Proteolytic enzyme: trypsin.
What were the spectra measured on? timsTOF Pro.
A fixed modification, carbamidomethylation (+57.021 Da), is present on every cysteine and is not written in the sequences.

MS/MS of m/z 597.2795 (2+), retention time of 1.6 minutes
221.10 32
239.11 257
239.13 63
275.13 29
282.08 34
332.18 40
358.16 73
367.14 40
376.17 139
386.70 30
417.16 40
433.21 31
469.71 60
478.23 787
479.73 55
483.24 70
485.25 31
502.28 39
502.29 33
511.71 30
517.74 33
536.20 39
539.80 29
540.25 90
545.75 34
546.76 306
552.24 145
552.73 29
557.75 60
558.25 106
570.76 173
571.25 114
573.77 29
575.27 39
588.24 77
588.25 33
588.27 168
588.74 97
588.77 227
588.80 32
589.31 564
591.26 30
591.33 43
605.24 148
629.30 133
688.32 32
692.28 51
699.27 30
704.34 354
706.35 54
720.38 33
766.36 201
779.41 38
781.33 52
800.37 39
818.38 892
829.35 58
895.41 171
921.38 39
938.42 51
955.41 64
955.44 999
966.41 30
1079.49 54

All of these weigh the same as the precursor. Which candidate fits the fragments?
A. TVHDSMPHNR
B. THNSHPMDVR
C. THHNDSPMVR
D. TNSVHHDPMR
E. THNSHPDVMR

It is C, THHNDSPMVR.

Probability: 99%
Explained peaks:
mz,ion
221.10,b2-H2O
239.11,b2
275.13,internal HH
358.16,b3-H2O
367.14,internal HND
376.17,b3
469.71,y8-NH3^2+
478.23,y8^2+
485.25,y4-NH3
502.28,y4
546.76,y9^2+
588.27,p-H2O^2+
588.77,p-NH3^2+
589.31,y5
605.24,b5
692.28,b6
704.34,y6
800.37,y7-H2O
818.38,y7
938.42,y8-NH3
955.44,y8